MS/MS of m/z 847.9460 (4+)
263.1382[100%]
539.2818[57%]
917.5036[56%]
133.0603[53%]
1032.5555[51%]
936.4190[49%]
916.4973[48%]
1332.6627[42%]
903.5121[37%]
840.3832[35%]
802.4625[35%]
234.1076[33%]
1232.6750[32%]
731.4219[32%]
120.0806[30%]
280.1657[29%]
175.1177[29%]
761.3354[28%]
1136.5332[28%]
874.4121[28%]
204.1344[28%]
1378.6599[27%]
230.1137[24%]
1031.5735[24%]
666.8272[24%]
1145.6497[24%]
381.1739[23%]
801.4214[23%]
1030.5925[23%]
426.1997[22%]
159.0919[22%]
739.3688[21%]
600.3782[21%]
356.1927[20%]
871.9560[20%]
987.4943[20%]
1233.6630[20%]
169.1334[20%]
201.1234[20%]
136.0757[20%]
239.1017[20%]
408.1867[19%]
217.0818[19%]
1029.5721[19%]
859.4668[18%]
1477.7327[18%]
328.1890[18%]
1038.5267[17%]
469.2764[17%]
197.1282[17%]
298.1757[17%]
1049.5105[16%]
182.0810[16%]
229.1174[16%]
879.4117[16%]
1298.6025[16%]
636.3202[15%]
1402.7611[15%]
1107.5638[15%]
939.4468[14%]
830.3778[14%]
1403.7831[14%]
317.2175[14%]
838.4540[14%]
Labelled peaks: {"204.1344": "y2", "317.2175": "y3", "731.4219": "y7", "802.4625": "y8", "903.5121": "y9", "1032.5555": "y10", "1145.6497": "y11", "1232.6750": "y12", "1402.7611": "y14", "761.3354": "b7", "874.4121": "b8", "987.4943": "b9", "871.9560": "y17-NH3^2"}
Possible identities:
1. AMLQDMAILTGGQVISEEVGLSLETADVSLLGK [probable]
Elemental formula: C146H250N36O51S2; Error: +0.9 ppm; Matched intensity: 22%; Order not fixed by the main ion series: A1-A7, T10-V19, G20-L21, D27-L30, G32-K33

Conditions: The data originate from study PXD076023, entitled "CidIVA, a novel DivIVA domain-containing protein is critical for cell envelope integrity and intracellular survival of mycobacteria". Recorded for this sample: organism: Mycobacterium smegmatis; material: cell lysate immunoprecipitate; treatment: anti-FLAG pull-down; time: 12 h growth. Peptides were generated by digestion with trypsin. Mass spectrometer: orbitrap. Fragmentation method: HCD.